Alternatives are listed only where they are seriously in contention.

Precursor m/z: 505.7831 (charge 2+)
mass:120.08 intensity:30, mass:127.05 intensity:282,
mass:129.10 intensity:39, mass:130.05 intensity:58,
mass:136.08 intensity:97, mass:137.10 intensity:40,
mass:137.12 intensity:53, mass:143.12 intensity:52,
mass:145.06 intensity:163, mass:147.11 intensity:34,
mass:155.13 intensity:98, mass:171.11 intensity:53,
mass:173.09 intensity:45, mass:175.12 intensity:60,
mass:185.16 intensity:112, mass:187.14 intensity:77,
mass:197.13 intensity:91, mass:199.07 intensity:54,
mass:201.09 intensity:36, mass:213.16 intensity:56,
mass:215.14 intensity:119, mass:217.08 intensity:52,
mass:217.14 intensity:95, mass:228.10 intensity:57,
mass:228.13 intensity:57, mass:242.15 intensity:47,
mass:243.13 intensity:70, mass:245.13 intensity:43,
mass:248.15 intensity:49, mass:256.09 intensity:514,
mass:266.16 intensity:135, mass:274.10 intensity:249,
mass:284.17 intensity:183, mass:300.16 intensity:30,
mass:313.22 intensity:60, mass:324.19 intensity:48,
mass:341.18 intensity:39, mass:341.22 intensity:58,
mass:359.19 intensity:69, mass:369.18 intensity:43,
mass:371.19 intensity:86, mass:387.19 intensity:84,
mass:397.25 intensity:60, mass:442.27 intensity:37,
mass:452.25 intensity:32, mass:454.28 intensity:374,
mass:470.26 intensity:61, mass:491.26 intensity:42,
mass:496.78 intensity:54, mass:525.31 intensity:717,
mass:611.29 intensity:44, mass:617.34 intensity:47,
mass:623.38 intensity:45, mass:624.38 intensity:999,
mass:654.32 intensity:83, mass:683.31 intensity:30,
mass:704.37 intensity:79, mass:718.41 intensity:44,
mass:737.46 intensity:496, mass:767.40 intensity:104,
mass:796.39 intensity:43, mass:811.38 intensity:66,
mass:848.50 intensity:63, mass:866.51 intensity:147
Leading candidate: GSEIVAGLEK(+8.01)
Est. probability: 0.99
Modified residues: a heavy SILAC label on K10 | Elemental formula: C37[13C]6H75N9[15N]2O16 | Monoisotopic mass: 1009.5535 Da | Share of listed intensity explained: 76% | Protein: Progranulin (GRN, P28799) | Protein's organism: Homo sapiens
Fragment matches:
b2-H2O: 127.05
y1-H2O: 137.12
int. VA-CO: 143.12
b2: 145.06
y1: 155.13
int. VA: 171.11
int. IV-CO: 185.16
int. SE-H2O: 199.07
int. IV: 213.16
int. EI-CO: 215.14
int. SE: 217.08
int. VAG: 228.13
int. AGL: 242.15
int. EI: 243.13
b3-H2O: 256.09
y2-H2O: 266.16
b3: 274.10
y2: 284.17
int. GLE: 300.16
int. IVAG: 341.22
a4: 359.19
b4-H2O: 369.18
int. AGLE: 371.19
b4: 387.19
y3: 397.25
y4: 454.28
precursor-H2O++: 496.78
y5: 525.31
y6: 624.38
y7: 737.46
y8-H2O: 848.50
y8: 866.51

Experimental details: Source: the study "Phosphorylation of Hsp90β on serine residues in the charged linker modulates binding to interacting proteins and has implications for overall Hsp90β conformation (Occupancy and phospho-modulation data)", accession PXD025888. The biological source of the sample is Homo sapiens. Data acquired on Orbitrap Fusion.